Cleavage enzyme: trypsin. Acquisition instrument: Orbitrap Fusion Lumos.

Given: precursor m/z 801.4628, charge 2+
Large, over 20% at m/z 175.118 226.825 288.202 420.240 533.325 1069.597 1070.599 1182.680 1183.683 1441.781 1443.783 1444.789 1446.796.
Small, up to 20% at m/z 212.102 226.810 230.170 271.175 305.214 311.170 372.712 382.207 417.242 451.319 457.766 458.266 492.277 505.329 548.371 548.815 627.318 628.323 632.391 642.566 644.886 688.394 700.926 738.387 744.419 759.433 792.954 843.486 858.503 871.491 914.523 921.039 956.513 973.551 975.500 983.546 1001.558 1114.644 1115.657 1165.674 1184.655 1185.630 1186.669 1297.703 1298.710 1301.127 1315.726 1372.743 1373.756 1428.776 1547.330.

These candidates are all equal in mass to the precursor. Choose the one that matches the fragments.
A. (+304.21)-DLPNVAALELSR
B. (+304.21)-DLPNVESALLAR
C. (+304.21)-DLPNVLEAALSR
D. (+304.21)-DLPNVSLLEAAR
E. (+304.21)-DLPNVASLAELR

(+304.21)-DLPNVASLAELR, listed as E. Matches (b and y ions) = 11 for A, 9 for B, 9 for C, 9 for D and 15 for E.

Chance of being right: 99%
Peak labels: y(1) 175.118, y(2)-NH3 271.175, y(2) 288.202, intact tag 305.214, int PNV 311.170, int PNVA 382.207, y(3) 417.242, b(1) 420.240, a(2) 505.329, b(2) 533.325, y(6) 688.394, b(4) 744.419, y(7) 759.433, parent-NH3²⁺ 792.954, b(5) 843.486, y(8) 858.503, b(6) 914.523, b(7)-H2O 983.546, b(7) 1001.558, y(10) 1069.597, b(8) 1114.644, b(8)+i 1115.657, y(11) 1182.680, b(10)-NH3 1297.703